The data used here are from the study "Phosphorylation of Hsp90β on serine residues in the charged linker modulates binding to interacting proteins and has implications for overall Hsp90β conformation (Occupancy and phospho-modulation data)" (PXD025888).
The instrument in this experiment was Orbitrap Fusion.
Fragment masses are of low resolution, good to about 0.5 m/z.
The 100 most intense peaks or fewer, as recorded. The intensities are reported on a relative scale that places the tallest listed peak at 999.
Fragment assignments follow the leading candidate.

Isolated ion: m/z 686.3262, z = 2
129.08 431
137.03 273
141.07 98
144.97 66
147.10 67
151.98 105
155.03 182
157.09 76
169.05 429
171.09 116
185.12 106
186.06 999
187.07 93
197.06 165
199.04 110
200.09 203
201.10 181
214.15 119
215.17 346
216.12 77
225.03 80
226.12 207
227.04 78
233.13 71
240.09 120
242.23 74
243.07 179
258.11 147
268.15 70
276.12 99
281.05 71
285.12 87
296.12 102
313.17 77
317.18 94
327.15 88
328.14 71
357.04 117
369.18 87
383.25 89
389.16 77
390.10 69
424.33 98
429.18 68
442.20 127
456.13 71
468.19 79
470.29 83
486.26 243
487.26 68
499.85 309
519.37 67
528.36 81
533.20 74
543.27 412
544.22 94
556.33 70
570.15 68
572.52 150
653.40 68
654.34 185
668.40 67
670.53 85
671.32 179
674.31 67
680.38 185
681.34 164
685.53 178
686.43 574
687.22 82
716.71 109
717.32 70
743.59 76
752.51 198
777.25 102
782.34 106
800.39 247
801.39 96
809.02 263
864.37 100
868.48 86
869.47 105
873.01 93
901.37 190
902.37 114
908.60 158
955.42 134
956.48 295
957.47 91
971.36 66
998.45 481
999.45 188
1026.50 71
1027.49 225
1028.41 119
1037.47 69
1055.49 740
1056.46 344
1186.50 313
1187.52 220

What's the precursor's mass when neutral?
M = (m/z − 1.00728) × 2 = 1370.638 Da.

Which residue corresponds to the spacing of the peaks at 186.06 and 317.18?
The two peaks differ by 131.12; this matches methionine (M), residue mass 131.04.

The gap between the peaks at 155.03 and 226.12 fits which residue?
The observed gap, 71.09, agrees with the residue mass of alanine (A), 71.04.

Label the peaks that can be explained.
m/z 186.06: b2
m/z 1055.49: y10
m/z 998.45: y9
m/z 169.05: b2-NH3
m/z 543.27: y5
m/z 1056.46: y10 isotope
m/z 1186.50: y11
m/z 499.85: y9++
m/z 137.03: y1-H2O
m/z 800.39: y7
m/z 486.26: y4
m/z 1187.52: y11 isotope
m/z 226.12: y2
m/z 901.37: y8
m/z 999.45: y9 isotope
m/z 654.34: y6-NH3
m/z 155.03: y1
m/z 671.32: y6
m/z 955.42: a10
m/z 357.04: b4-NH3
m/z 902.37: y8 isotope
m/z 782.34: y7-H2O
m/z 801.39: y7 isotope
m/z 317.18: b3
m/z 544.22: y5 isotope
m/z 528.36: y10++
m/z 468.19: y4-H2O
m/z 389.16: y3
m/z 1037.47: y10-H2O
m/z 653.40: y6-H2O
m/z 487.26: y4 isotope
m/z 519.37: y10-H2O++

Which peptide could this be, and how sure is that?
GQMGPTEQGPYAK[Label:13C(6)15N(2)] (99%)

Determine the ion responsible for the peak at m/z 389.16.
That peak, m/z 389.16, is y3: the last 3 residues (YAK), charge 1+.

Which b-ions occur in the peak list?
b2 and b3.

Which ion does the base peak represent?
The signal at m/z 186.06 is annotated b2: the first 2 residues (GQ), charge 1+.

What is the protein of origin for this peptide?
Chloride channel CLIC-like protein 1 (CLCC1, Q96S66), residues 402 to 414.